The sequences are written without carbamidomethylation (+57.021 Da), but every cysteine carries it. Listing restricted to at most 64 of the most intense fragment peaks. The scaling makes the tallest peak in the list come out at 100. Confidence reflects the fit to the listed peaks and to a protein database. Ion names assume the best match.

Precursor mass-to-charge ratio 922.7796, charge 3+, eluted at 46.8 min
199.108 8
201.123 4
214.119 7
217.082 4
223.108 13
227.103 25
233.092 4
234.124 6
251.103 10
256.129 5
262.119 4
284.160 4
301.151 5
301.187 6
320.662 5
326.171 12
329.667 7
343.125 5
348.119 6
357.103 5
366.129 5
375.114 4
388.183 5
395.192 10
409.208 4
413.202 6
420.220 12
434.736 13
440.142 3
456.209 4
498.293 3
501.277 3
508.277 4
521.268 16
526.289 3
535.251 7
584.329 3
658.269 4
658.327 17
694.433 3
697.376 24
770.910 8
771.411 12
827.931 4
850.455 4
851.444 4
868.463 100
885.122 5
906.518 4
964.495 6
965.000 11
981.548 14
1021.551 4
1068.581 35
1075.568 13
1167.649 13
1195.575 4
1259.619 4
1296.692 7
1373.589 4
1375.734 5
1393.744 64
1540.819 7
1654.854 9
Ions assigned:
* 420.22 = y4
* 521.27 = y5 +T
* 658.33 = y6 +H
* 329.67 = y6^2
* 771.41 = y7 +L
* 868.46 = y8 +P
* 434.74 = y8^2
* 981.55 = y9 +L
* 1068.58 = y10 +S
* 1167.65 = y11 +V
* 584.33 = y11^2
* 1296.69 = y12 +E
* 1393.74 = y13 +P
* 697.38 = y13^2
* 1540.82 = y14 +F
* 770.91 = y14^2
* 1654.85 = y15 +N
* 827.93 = y15^2
* 964.50 = y18^2 +SSV
* 251.10 = b2 +YS
* 366.13 = b3 +D
* 1373.59 = b13
* 320.66 = y6-H2O^2
* 850.46 = y8-H2O
* 851.44 = y8-NH3
* 1375.73 = y13-H2O
* 233.09 = b2-H2O
* 348.12 = b3-H2O
* 223.11 = a2
* 199.11 = internal PE-CO
* 201.12 = internal LS
* 214.12 = internal VN
* 227.10 = internal PE
* 234.12 = internal NF-CO
* 262.12 = internal NF
* 301.15 = internal SVN
* 326.17 = internal PEV
* 375.11 = internal SDN[Deamidated]G
* 388.18 = internal SSVN
* 413.20 = internal PEVS
* 526.29 = internal PEVSL
* 965.00 = y18^2 isotope
Proposed peptide: YSDN[Deamidated]GSTLSSVNFPEVSLPLHTGTSR
Certainty: fairly confident, 85%
Elemental formula: C119H184N32O44; Precursor mass error: +0.9 ppm; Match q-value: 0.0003; Neutral mass: 2765.317 Da

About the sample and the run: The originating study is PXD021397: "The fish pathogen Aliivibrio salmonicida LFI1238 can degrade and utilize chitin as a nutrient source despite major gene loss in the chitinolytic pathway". Material from Aliivibrio salmonicida LFI1238 was analysed. Sample conditions: strain: LFI1238; medium: minimal medium with 1% beta-chitin as sole carbon source; time: mid-exponential phase. Protease used: trypsin. The peptide ions were fragmented by HCD; the mass spectrometer was Q Exactive.